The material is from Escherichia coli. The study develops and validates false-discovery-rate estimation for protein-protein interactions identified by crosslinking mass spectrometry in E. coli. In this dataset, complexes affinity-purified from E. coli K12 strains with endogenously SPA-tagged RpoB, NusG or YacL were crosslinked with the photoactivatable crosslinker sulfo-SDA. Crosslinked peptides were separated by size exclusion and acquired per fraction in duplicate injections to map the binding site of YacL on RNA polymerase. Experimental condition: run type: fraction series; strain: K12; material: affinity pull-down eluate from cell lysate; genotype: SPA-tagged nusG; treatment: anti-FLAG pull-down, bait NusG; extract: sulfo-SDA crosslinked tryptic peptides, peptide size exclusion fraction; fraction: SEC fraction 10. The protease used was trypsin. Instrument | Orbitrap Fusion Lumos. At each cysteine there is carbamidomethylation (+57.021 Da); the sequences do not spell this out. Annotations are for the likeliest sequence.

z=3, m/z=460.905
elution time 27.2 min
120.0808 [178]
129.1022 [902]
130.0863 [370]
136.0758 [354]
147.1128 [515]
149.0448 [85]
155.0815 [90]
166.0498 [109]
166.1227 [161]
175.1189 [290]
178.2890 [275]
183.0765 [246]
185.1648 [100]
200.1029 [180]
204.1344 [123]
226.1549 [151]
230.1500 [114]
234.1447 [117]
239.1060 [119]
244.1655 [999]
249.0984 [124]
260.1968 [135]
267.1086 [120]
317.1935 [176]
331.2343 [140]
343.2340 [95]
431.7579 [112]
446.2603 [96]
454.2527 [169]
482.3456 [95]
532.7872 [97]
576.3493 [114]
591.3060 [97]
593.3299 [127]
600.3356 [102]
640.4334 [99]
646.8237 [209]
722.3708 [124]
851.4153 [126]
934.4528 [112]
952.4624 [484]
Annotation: [(147.11, "y1"), (260.20, "y2"), (331.23, "y3"), (166.12, "y3(2+)"), (446.26, "y4"), (593.33, "y5"), (722.37, "y6"), (851.42, "y7"), (952.46, "y8"), (591.31, "y10(2+)"), (200.10, "b2"), (129.10, "y1-H2O"), (130.09, "y1-NH3"), (934.45, "y8-H2O"), (646.82, "y11-NH3(2+)"), (183.08, "b2-NH3"), (120.08, "Imm-F")]
Best hit: AQTKTEEFDAIK
Probability correct: 99%
Mods: none | Molecular formula: C60H97N15O22 | Monoisotopic mass: 1379.6933 Da | Intensity explained: 50% | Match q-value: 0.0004 | Protein: DNA-directed RNA polymerase subunit beta' (rpoC, P0A8T8) | Order not fixed by the main ion series: A1-Q2, T3-K4